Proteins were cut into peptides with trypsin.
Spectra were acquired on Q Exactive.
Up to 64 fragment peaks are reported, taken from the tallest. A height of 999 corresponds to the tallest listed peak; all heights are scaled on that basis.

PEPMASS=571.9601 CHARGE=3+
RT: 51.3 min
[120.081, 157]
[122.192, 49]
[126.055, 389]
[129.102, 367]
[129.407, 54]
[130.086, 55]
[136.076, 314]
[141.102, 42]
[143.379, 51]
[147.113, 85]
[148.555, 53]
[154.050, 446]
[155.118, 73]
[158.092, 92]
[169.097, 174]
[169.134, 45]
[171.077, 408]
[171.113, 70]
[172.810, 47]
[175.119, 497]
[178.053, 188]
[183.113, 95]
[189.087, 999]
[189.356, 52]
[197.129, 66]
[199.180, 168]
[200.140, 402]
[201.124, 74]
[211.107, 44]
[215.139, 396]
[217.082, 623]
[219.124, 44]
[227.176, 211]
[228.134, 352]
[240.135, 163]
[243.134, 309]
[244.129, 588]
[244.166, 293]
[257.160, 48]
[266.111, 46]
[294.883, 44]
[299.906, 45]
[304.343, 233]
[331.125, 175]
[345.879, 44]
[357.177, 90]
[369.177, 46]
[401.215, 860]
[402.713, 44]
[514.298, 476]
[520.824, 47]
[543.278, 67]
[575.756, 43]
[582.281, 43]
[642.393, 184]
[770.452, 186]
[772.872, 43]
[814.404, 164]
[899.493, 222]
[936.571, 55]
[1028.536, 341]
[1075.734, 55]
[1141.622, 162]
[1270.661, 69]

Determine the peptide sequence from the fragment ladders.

Neutral mass 1712.858 Da (precursor m/z 571.9601, 3+).

We read the y series from the C-terminus, starting from water plus a proton (19.018):
y1 175.119: +156.101 = R
y3 401.215: +226.096 = a gap that may be E + P (this step gives no order)
y4 514.298: +113.083 = L/I
y5 642.393: +128.095 = K
y6 770.452: +128.059 = Q
y7 899.493: +129.041 = E
y8 1028.536: +129.043 = E
y9 1141.622: +113.086 = L/I
y10 1270.661: +129.039 = E
Delta mass, final y ion to intact peptide (MH+): 443.20 = a gap, not read here

b ladder (N-terminus first), start = proton (1.007):
b2 217.082: +216.075 = a gap that may be D + T, or E + S (this step gives no order)
b3 331.125: +114.043 = N

Joining the ladders at b 331.125 and y 1270.661: 113.09 = L/I

Putting the steps together: [gap 216.075]NLELEEQKL[gap 226.096]R. This is not a full sequence. Any L could be I.

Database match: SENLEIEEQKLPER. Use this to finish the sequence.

216.075: SE, 216.075 by calculation
226.096: PE, 226.095 by calculation
Whole peptide: calculated 1712.858 Da, measured 1712.858.

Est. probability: 0.99
Interpreted peaks: a2 189.087, y3 401.215, b2 217.082, y1 175.119, y4 514.298, y8 1028.536, y7 899.493, y6 770.452, y5 642.393, b3 331.125, y9 1141.622, y1-NH3 158.092, internal-ENL 357.177, y10 1270.661